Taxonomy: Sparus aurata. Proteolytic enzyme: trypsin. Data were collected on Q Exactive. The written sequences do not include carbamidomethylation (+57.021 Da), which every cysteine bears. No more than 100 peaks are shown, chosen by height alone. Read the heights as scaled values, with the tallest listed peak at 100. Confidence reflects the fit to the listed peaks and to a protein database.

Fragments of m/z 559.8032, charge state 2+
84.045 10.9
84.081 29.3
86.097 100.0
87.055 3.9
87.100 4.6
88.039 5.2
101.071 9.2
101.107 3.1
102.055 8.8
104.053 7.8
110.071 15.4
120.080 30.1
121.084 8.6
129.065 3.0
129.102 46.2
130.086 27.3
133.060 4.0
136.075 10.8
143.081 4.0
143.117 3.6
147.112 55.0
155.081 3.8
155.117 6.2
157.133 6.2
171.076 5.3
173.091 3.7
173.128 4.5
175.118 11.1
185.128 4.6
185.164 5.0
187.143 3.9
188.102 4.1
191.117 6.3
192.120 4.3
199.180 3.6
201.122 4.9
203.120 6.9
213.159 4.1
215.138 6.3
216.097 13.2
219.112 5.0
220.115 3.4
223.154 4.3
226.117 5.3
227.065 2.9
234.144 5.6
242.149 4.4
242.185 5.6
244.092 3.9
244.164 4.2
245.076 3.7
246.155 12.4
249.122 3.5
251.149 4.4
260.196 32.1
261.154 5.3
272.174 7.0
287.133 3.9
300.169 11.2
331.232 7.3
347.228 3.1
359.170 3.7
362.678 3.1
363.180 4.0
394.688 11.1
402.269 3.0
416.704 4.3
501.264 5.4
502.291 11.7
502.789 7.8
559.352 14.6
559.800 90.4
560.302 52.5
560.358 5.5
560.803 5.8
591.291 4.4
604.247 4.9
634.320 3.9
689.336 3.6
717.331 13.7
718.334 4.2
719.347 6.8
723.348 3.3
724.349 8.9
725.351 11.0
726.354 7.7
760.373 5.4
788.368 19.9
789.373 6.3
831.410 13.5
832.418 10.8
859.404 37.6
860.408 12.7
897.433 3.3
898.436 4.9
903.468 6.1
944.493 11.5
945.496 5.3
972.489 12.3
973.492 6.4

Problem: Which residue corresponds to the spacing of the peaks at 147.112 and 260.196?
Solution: Between the peaks lies a gap of 113.084, matching leucine or isoleucine (L/I), for which the residue mass is 113.084.

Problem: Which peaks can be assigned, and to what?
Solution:
imm(L/I) 86.097
p^2 559.800
y1 147.112
p^2 iso1 560.302
y1-H2O 129.102
b9 859.404
y2 260.196
imm(K-NH3) 84.081
y1-NH3 130.086
b8 788.368
b7 717.331
a9 831.410
b9 iso1 860.408
b10 972.489
y10^2 502.291
a10 944.493
b8^2 394.688
a9 iso1 832.418
y10^2 iso1 502.789
imm(M) 104.053
y3 331.232
b10 iso1 973.492
b8 iso1 789.373
internal LA-CO 157.133
p^2 iso2 560.803
y2-H2O 242.185
a8 760.373
a10 iso1 945.496
a1 88.039
b6 604.247
internal SL 201.122
internal LA 185.128
imm(L/I) iso1 87.100
internal SL-CO 173.128
b7 iso1 718.334
internal AA 143.081
b7^2 359.170
a7 689.336
imm(K) 101.107
y4 402.269

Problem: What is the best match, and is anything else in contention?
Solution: DRGGMSLAALK (99%)

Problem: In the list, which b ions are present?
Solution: b6, b7, b8, b9 and b10.

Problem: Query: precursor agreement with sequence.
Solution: Calculated m/z: 559.8030; error: +0.4 ppm.

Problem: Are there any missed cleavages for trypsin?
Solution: Yes; the enzyme missed 1, after R2.

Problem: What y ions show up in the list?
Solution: y1, y2, y3, y4 and y10.